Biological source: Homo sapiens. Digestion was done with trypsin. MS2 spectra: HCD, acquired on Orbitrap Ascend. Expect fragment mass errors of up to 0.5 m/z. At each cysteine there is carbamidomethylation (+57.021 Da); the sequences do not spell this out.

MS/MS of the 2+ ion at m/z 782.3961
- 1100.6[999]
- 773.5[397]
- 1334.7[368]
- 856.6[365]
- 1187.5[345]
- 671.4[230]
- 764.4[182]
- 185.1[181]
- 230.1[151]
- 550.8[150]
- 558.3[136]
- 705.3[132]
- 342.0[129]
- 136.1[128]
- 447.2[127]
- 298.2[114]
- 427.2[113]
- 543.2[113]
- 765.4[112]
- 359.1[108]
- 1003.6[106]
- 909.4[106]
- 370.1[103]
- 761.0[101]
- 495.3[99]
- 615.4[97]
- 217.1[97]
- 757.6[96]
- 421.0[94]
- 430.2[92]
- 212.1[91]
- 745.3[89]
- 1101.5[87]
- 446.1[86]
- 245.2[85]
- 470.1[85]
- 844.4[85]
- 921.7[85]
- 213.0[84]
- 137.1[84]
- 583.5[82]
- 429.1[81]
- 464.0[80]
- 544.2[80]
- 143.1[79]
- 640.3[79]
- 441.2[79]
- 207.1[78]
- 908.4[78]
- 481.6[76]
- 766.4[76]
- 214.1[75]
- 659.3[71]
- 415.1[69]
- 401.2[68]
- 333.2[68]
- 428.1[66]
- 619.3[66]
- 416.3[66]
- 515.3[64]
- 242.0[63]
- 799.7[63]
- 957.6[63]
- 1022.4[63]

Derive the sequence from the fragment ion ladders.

A neutral mass of 1562.778 Da follows from the precursor at m/z 782.3961 with charge 2+.

For the y series, read from the C-terminus and start from water plus a proton (19.018):
y? 185.1: +166.1 = an unresolved gap
y? 298.2: +113.1 = L/I
y? 427.2: +129.0 = E
y? 558.3: +131.1 = M
y? 671.4: +113.1 = L/I
y? 856.6: +185.2 = a gap, perhaps A + N, or G + K/Q
y? 1003.6: +147.0 = F
y? 1100.6: +97.0 = P
y? 1187.5: +86.9 = S
y? 1334.7: +147.2 = F
Beyond the last y ion, up to the whole peptide (MH+): 229.1 = a gap, perhaps D + N, or K/Q + T

Putting the steps together: <229.1>FSPF<185.2>LMEL<166.1>. This is not a full sequence. Mass does not tell L from I, so L stands for either.

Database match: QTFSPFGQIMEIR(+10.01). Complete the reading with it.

229.1 Da is QT, whose residues add up to 229.106.
185.2 Da is GQ, whose residues add up to 185.080.
166.1 Da is R(+10.01), whose residues add up to 166.109.
Its calculated mass is 1562.779 Da, and the precursor gives 1562.778.

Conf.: 99%
Fragment assignments: y1+ = 185.1, y2+ = 298.2, y3+ = 427.2, y4+ = 558.3, y5+ = 671.4, y7+ = 856.6, y8+ = 1003.6, y9+ = 1100.6, y9++ = 550.8, y10+ = 1187.5, y11+ = 1334.7, b2+ = 230.1, b2-H2O+ = 212.1, b3-H2O+ = 359.1, b4-NH3+ = 447.2, b5-H2O+ = 543.2, p-H2O++ = 773.5, y9+ isotope = 1101.5